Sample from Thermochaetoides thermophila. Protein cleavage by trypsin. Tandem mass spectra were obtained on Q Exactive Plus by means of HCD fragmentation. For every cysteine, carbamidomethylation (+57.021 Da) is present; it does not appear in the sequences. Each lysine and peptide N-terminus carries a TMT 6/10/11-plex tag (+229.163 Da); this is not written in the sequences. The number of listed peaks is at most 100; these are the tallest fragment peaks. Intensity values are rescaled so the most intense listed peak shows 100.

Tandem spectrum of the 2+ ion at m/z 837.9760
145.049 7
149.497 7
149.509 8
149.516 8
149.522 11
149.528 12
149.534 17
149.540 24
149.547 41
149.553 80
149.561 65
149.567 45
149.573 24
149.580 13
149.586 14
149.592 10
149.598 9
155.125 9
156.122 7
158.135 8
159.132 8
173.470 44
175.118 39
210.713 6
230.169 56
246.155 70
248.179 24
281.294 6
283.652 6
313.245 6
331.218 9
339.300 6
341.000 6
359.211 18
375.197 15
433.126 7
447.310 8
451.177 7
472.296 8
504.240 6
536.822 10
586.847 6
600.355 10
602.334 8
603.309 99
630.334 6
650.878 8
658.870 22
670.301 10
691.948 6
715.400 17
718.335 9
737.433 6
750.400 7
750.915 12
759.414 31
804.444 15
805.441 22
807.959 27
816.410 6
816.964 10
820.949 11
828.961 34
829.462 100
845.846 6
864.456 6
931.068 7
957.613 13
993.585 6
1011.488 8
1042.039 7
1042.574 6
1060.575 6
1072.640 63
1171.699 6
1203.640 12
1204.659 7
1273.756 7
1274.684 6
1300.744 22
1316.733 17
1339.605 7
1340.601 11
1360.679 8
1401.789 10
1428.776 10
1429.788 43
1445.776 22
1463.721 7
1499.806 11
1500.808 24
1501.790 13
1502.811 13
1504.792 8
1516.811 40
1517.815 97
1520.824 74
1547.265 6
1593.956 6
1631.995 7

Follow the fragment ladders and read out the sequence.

The uncharged mass of the precursor at m/z 837.9760 (2+) is 1673.937 Da.

y series read C-terminus first; origin at water plus a proton (19.018):
y1 175.118: +156.100 = R
y2 246.155: +71.037 = A
y3 375.197: +129.042 = E
y4 504.240: +129.043 = E
y5 603.309: +99.069 = V
y6 718.335: +115.026 = D
y8 1203.640: +485.305 = a gap, perhaps K(+229.16) + Q
y9 1316.733: +113.093 = L/I
Remainder from the last y ion to MH+: 358.21 = E with the terminal +229.16

Beginning at a proton (1.007), read the b ions from the N-terminus:
b1 359.211: +358.204 = E with the terminal +229.16
b2 472.296: +113.085 = L/I
b3 600.355: +128.059 = Q
b4 957.613: +357.258 = K(+229.16)
b5 1072.640: +115.027 = D
b6 1171.699: +99.059 = V
b7 1300.744: +129.045 = E
b8 1429.788: +129.044 = E
b9 1500.808: +71.020 = A
Whole peptide (MH+, less water) minus the last b ion: 156.13 = R

The peptide in the match is ELQKDVEEAR, at 1673.935 Da by calculation. Telling L from I takes more than these masses.

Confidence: 99%
Identified fragments:
- y1, 175.118
- y2, 246.155
- y3, 375.197
- y4, 504.240
- y5, 603.309
- y6, 718.335
- y8, 1203.640
- y8++, 602.334
- y9, 1316.733
- y9++, 658.870
- b1, 359.211
- b2, 472.296
- b3, 600.355
- b4, 957.613
- b5, 1072.640
- b5++, 536.822
- b6, 1171.699
- b7, 1300.744
- b7++, 650.878
- b8, 1429.788
- b8++, 715.400
- b9, 1500.808
- b9++, 750.915
- a1, 331.218
- a8, 1401.789
- p-H2O++, 828.961
- p-NH3++, 829.462
- intact tag, 230.169